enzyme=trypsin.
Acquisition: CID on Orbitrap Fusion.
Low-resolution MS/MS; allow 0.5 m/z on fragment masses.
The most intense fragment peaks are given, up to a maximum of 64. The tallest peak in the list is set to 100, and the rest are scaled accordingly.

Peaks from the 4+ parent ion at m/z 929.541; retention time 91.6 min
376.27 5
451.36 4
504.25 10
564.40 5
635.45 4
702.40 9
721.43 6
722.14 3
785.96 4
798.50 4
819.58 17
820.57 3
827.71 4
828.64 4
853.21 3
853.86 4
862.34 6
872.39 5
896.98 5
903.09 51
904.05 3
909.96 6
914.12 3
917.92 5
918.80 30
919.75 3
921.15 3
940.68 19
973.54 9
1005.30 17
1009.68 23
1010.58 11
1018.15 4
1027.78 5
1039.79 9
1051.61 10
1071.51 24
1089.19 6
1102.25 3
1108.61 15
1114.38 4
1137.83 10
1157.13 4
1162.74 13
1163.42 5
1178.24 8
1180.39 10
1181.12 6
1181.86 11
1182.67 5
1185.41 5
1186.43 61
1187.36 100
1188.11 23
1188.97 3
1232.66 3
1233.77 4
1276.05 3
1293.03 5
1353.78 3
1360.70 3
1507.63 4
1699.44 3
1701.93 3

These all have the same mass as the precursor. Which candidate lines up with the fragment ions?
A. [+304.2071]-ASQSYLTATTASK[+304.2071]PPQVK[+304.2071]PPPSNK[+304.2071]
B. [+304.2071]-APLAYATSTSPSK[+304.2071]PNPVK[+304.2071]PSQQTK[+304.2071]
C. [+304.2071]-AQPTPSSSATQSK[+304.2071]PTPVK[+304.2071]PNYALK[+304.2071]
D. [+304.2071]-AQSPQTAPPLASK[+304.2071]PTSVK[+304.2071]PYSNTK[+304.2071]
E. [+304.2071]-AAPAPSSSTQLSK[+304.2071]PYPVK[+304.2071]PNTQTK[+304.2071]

C, that is, [+304.2071]-AQPTPSSSATQSK[+304.2071]PTPVK[+304.2071]PNYALK[+304.2071]. Count the b and y ions that match: 5 for A, 7 for B, 31 for C, 10 for D and 8 for E.

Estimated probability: 99%
Annotation: y1 = 451.36, y2 = 564.40, y3 = 635.45, y4 = 798.50, y6 = 1009.68, y7^2+ = 721.43, y9^2+ = 819.58, y11^2+ = 918.80, y13^2+ = 1178.24, y15^2+ = 1293.03, y15^3+ = 862.34, y20^2+ = 1507.63, y20^3+ = 1005.30, y22^3+ = 1071.51, b1 = 376.27, b2 = 504.25, b4 = 702.40, b7 = 973.54, b10 = 1232.66, b11 = 1360.70, b13^2+ = 940.68, b15^2+ = 1039.79, b17^2+ = 1137.83, b18^2+ = 1353.78, b18^3+ = 903.09, b22^3+ = 1051.61, y6 M+1 = 1010.58